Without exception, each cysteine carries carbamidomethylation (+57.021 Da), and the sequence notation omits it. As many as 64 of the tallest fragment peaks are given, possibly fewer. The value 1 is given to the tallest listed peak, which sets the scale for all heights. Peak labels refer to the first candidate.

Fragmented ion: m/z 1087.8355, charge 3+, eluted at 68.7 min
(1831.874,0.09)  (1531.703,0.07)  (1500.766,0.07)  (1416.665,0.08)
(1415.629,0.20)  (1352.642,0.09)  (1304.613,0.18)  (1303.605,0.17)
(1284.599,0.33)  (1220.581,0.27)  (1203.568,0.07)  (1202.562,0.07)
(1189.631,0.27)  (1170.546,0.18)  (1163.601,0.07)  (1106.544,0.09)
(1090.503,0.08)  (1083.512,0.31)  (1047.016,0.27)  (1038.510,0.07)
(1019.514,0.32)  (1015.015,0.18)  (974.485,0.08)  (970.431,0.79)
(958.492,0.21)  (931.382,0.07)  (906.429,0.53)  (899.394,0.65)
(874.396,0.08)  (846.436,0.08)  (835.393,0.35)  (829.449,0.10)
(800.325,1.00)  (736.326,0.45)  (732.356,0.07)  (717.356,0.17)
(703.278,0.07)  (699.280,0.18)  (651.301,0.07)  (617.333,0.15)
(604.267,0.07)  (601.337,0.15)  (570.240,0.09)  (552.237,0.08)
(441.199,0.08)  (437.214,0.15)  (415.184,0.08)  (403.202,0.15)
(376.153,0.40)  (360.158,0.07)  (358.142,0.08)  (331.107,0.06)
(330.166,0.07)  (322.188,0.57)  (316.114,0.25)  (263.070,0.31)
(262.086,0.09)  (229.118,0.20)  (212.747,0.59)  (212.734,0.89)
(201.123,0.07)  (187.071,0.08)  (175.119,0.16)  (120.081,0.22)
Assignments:
m/z 175.119: y1
m/z 322.188: y2
m/z 437.214: y3
m/z 552.237: y4
m/z 699.280: y5
m/z 800.325: y6
m/z 899.394: y7
m/z 970.431: y8
m/z 1083.512: y9
m/z 1170.546: y10
m/z 1284.599: y11
m/z 601.337: b5
m/z 829.449: b7
m/z 958.492: b8
m/z 1202.562: b10
m/z 1303.605: b11
m/z 736.326: y6-CH4SO
m/z 835.393: y7-CH4SO
m/z 441.199: y7-H2O++
m/z 906.429: y8-CH4SO
m/z 1019.514: y9-CH4SO
m/z 1106.544: y10-CH4SO
m/z 358.142: b3-NH3
m/z 187.071: DA internal
m/z 201.123: SL internal
m/z 229.118: DL internal
m/z 262.086: M[Oxidation]N internal
m/z 263.070: M[Oxidation]D internal
m/z 316.114: DAE internal
m/z 330.166: TID internal
m/z 360.158: MDL internal
m/z 376.153: EVM[Oxidation] internal
m/z 415.184: DAEV internal
m/z 120.081: imm F
m/z 1203.568: b10 isotope
m/z 1304.613: b11 isotope
Leading candidate: KMDLIDLEDETIDAEVM[Oxidation]NSLAVTM[Oxidation]DDFR - 98%
Modified residues: oxidation on M17 and oxidation on M24
Formula: C136H221N33O53S3
Calculated monoisotopic mass: 3260.4775 Da
Matched intensity: 67%
Cleavages seen: 16 of 27
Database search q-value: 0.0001

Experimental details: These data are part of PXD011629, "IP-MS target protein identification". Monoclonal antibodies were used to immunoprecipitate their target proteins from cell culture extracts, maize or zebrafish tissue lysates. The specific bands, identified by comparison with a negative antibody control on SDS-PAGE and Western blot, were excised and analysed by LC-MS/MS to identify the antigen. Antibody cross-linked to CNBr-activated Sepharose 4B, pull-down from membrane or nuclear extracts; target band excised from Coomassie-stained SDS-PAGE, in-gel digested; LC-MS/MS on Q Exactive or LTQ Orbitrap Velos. Sample conditions: material: SDS-PAGE gel band of immunoprecipitate; treatment: immunoprecipitation with monoclonal antibody; extract: antibody pull-down, in-gel digest. Cleavage enzyme: trypsin. Ion dissociation was performed by HCD.